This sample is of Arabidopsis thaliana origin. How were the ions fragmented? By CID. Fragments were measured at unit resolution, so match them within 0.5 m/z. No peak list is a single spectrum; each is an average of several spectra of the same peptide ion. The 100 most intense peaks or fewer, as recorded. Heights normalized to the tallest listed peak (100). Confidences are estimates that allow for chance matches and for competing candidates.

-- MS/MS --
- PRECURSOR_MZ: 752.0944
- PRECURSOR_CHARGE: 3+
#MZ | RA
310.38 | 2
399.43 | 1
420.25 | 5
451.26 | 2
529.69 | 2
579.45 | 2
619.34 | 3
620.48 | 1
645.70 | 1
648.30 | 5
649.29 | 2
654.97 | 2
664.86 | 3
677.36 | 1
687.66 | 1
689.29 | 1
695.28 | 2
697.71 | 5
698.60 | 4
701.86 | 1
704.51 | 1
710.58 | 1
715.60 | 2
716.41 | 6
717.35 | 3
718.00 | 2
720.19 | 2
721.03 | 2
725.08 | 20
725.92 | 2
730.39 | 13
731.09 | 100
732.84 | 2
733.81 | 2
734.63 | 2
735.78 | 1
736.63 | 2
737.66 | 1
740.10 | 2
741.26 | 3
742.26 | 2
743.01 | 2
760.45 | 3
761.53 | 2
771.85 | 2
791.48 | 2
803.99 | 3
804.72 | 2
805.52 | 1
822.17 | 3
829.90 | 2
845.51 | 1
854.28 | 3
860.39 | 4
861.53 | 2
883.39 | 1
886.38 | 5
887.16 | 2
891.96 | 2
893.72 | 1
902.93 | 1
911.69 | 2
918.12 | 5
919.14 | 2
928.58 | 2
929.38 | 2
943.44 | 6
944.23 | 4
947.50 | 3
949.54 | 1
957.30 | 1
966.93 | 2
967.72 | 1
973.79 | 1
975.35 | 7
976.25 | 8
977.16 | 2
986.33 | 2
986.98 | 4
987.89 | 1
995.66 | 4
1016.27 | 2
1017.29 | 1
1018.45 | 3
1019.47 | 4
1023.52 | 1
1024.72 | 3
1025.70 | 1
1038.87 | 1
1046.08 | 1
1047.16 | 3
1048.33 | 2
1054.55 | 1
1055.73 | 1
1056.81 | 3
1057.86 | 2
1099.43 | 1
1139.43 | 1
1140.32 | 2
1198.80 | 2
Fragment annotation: 420.25 [b1], 451.26 [y1], 648.30 [b3], 649.29 [b3 isotope], 791.48 [y4], 803.99 [y12++], 860.39 [b5], 918.12 [y14++], 947.50 [y6], 1018.45 [y7]
Proposed sequence: [+304.2054]-DIDLVM[+15.9949]TQAGVSRPK[+304.2054] 90%
Mods: an iTRAQ 8-plex tag on the N-terminus, oxidation on M6 and an iTRAQ 8-plex tag on K15
Theoretical neutral mass: 2253.2612 Da
Source protein: Nascent polypeptide-associated complex subunit alpha-like protein 4 (At4g10480, Q9SZY1)